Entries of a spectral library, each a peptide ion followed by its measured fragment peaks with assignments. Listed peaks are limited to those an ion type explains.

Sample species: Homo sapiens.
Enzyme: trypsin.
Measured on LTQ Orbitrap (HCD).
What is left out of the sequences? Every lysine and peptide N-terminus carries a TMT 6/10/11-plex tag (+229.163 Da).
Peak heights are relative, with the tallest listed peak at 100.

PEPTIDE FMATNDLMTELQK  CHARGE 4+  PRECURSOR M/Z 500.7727
  909.432/33 = b6
  892.411/13 = b6-NH3
  891.428/9 = b6-H2O
  847.513/9 = y5
  746.465/9 = y4
  680.362/16 = b4
  617.420/13 = y3
  579.317/36 = b3
  508.279/59 = b2
  504.334/43 = y2
  487.307/28 = y2-NH3
  480.284/8 = a2
  377.239/48 = b1
  376.276/99 = y1
  343.162/8 = int NDL
  244.158/12 = y2-NH3++
  231.098/15 = int TE
  230.170/100 = tag ion
  230.077/17 = int ND
  120.081/31 = immonium F
Conf.: 99%

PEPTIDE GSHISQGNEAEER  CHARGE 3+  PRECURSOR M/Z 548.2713
  1019.436/27 = y9
  804.351/19 = y7
  633.287/9 = y5
  511.283/100 = b3
  504.242/15 = y4
  483.287/34 = a3
  374.225/42 = b2
  356.211/6 = b2-H2O
  346.230/11 = a2
  304.162/22 = y2
  287.192/7 = b1
  256.146/21 = b3++
  230.171/34 = tag ion
  175.119/39 = y1
  172.072/7 = int GN
  110.071/37 = immonium H
Conf.: 99%

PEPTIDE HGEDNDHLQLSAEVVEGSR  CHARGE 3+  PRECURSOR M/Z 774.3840
  1388.675/11 = b10
  1287.692/9 = y12
  1174.609/21 = y11
  1157.576/12 = y11-NH3
  1046.548/20 = y10
  933.464/25 = y9
  897.390/82 = b6
  846.434/8 = y8
  782.365/8 = b5
  668.320/14 = b4
  646.351/8 = y6
  638.299/11 = b9++
  574.271/8 = b8++
  553.295/5 = b3
  547.283/6 = y5
  517.728/40 = b7++
  508.724/6 = b7-H2O++
  449.198/16 = b6++
  448.215/6 = y4
  387.188/7 = int SAEV
  367.230/8 = b1
  334.663/5 = b4++
  319.173/17 = y3
  288.121/5 = int SAE
  230.171/34 = tag ion
  201.087/5 = int AE
  175.119/24 = y1
  158.092/6 = y1-NH3
  112.087/5 = immonium R-NH3
  110.071/100 = immonium H
Conf.: 99%

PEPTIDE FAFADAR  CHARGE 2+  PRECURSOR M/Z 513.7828
  781.409/24 = b5
  666.383/7 = b4
  650.326/4 = y6
  595.345/16 = b3
  567.351/6 = a3
  448.277/17 = b2
  420.282/6 = a2
  405.177/3 = int AFAD
  377.239/15 = b1
  349.244/7 = a1
  334.141/3 = int FAD
  246.156/100 = y2
  230.171/43 = tag ion
  229.130/14 = y2-NH3
  219.113/7 = int AF
  191.118/4 = int AF-CO
  175.119/34 = y1
  158.093/17 = y1-NH3
  120.081/15 = immonium F
  112.087/6 = immonium R-NH3
Conf.: 98%